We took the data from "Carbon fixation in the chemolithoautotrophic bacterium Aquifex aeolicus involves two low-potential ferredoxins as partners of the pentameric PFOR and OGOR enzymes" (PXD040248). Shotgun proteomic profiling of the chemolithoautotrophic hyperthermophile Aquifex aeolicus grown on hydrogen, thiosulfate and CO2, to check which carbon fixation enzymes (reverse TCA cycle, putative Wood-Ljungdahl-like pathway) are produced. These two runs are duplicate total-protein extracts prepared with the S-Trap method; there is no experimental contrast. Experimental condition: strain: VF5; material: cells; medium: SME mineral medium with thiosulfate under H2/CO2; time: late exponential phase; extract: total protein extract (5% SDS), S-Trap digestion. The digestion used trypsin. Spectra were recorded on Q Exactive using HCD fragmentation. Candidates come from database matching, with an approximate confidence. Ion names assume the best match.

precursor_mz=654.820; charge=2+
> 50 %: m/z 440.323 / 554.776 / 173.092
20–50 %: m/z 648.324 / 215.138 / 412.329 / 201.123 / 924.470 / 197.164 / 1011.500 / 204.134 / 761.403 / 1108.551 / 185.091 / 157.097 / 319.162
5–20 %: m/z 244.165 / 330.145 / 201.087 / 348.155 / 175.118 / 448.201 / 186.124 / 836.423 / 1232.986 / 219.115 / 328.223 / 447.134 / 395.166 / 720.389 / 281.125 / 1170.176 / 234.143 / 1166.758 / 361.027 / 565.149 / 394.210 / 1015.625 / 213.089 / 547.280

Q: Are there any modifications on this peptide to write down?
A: Affirmative: deamidation on N10.

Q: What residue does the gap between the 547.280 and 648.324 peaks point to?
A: A gap of 101.044 fits threonine (T), residue mass 101.048.

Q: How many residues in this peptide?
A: 12 residues.

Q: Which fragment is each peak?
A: [(173.092, "a2"), (186.124, "y2-H2O"), (201.087, "b2"), (204.134, "y2"), (319.162, "y3"), (330.145, "PSY-H2O internal"), (348.155, "PSY internal"), (448.201, "y4"), (547.280, "y5"), (554.776, "y10 2+"), (648.324, "y6"), (761.403, "y7"), (924.470, "y8"), (1011.500, "y9"), (1108.551, "y10")]

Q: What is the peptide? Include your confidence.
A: AEPSYITVEN(deam)GK [0.99]

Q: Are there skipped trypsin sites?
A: Missed sites: 0.

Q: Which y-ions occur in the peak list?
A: y2, y3, y4, y5, y6, y7, y8, y9 and y10.

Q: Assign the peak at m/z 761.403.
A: m/z: 761.403 | Ion: y7 | Description: the last 7 residues (ITVENGK), charge 1+